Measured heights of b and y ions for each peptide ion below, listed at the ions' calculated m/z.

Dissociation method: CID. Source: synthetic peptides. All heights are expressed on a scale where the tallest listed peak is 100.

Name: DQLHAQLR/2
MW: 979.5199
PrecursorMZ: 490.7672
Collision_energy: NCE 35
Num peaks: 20
175.119 8 y1+
244.093 43 b2+
244.153 43 y4++
283.140 1 b5++
288.203 10 y2+
312.682 41 y5++
347.169 1 b6++
357.177 9 b3+
369.224 35 y6++
403.711 1 b7++
416.262 28 y3+
433.254 21 y7++
487.299 1 y4+
494.236 9 b4+
565.273 10 b5+
624.358 100 y5+
693.331 6 b6+
737.442 40 y6+
806.416 7 b7+
865.500 1 y7+

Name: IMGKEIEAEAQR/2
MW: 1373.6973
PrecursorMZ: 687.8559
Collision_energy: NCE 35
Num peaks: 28
245.132 4 b2+
302.153 3 b3+
303.178 3 y2+
352.172 1 y6++
374.215 22 y3+
401.212 1 b7++
430.248 10 b4+
473.235 1 y8++
501.252 1 b9++
503.257 13 y4+
536.771 1 b10++
537.283 19 y9++
559.291 32 b5+
565.794 92 y10++
574.294 48 y5+
631.314 57 y11++
672.375 24 b6+
703.337 60 y6+
801.417 19 b7+
816.421 82 y7+
872.455 7 b8+
945.464 100 y8+
1001.497 11 b9+
1072.534 3 b10+
1073.559 6 y9+
1130.580 33 y10+
1200.593 4 b11+
1261.620 1 y11+

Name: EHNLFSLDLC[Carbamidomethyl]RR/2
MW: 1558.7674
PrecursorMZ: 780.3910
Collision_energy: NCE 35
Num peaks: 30
267.109 4 b2+
331.220 1 y2+
381.152 6 b3+
416.727 1 y6++
421.214 1 b7++
460.243 1 y7++
491.251 1 y3+
494.236 4 b4+
533.777 1 y8++
535.269 1 b9++
590.319 4 y9++
604.335 53 y4+
615.285 3 b10++
641.304 7 b5+
647.340 9 y10++
693.335 3 b11++
715.870 100 y11++
719.362 4 y5+
728.336 4 b6+
832.446 1 y6+
841.420 5 b7+
919.478 3 y7+
956.447 33 b8+
1066.546 2 y8+
1069.531 2 b9+
1179.630 1 y9+
1229.562 1 b10+
1293.673 1 y10+
1385.663 9 b11+
1430.732 1 y11+

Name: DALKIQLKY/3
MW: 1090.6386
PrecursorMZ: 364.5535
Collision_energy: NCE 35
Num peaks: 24
155.592 1 y2++
182.081 1 y1+
187.071 11 b2+
212.134 1 y3++
214.629 1 b4++
271.171 1 b5++
276.163 1 y4++
300.155 1 b3+
310.176 1 y2+
332.705 1 y5++
335.200 1 b6++
391.742 1 b7++
396.753 14 y6++
423.260 4 y3+
428.250 1 b4+
453.295 100 y7++
455.790 1 b8++
488.813 4 y8++
541.334 1 b5+
551.319 1 y4+
664.403 1 y5+
669.393 1 b6+
782.477 1 b7+
792.498 1 y6+

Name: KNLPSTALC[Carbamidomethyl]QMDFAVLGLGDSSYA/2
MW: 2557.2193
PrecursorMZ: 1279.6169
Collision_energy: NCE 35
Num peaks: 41
356.229 1 b3+
427.182 2 y4+
453.282 2 b4+
540.314 5 b5+
542.209 2 y5+
599.231 15 y6+
641.362 4 b6+
680.323 12 b12++
712.315 26 y7+
712.399 26 b7+
769.336 59 y8+
789.376 3 b14++
825.483 25 b8+
882.420 82 y9+
895.452 6 b16++
923.963 6 b17++
980.505 15 b18++
981.489 31 y10+
985.514 18 b9+
1009.016 3 b19++
1052.526 14 y11+
1066.529 15 b20++
1110.045 15 b21++
1113.572 24 b10+
1153.561 12 b22++
1199.594 14 y12+
1235.093 11 b23++
1244.613 35 b11+
1314.621 4 y13+
1359.640 36 b12+
1445.662 6 y14+
1506.708 33 b13+
1573.720 7 y15+
1577.745 53 b14+
1676.813 99 b15+
1733.751 12 y16+
1789.898 100 b16+
1846.835 17 y17+
1846.919 17 b17+
1917.872 2 y18+
1960.003 38 b18+